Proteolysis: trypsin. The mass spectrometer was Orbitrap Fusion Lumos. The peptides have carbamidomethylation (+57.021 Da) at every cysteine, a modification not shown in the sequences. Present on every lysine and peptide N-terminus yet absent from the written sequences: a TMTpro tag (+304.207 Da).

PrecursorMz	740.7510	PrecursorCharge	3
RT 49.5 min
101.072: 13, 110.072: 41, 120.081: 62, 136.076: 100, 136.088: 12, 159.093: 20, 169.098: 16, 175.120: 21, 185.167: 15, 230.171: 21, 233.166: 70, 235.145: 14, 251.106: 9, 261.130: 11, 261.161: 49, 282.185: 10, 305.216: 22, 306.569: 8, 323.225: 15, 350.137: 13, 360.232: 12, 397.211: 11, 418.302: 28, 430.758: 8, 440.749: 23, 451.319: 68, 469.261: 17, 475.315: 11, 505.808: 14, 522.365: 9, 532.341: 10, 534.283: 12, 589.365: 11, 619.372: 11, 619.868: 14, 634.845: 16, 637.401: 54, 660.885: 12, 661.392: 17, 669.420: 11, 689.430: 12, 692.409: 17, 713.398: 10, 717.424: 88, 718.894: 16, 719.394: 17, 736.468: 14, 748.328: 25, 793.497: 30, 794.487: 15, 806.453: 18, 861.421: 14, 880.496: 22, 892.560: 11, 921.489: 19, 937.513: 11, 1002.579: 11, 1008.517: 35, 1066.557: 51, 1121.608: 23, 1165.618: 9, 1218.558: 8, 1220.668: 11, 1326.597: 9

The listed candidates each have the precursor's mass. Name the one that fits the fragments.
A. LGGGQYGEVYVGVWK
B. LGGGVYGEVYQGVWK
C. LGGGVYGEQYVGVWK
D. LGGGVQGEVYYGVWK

A

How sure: firm
Peak labels: 101.072 Imm-Q, 136.076 Imm-Y, 159.093 Imm-W, 305.216 intact tag, 350.137 int YGE, 418.302 b1, 451.319 y1, 475.315 b2, 532.341 b3, 589.365 b4, 637.401 y2, 689.430 a5, 717.424 b5, 736.468 y3, 793.497 y4, 880.496 b6, 892.560 y5, 937.513 b7, 1066.557 b8, 1165.618 b9